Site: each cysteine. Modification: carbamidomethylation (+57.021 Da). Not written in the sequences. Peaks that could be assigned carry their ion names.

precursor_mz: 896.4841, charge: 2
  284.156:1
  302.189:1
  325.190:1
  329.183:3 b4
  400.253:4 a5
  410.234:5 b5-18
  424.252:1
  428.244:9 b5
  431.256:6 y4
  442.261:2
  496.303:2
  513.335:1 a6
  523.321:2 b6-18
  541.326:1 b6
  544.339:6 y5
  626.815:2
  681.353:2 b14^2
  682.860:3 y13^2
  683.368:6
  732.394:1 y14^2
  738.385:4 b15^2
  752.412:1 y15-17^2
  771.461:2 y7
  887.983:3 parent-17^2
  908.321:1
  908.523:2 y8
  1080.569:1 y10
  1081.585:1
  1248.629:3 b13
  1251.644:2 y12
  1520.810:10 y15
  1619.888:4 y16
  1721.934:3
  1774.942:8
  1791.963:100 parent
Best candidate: ATVGVIGNGDHNLINIGK (confidence 99%)
Explained intensity: 86%
Neutral mass: 1790.954 Da

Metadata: The proteins had been digested by trypsin.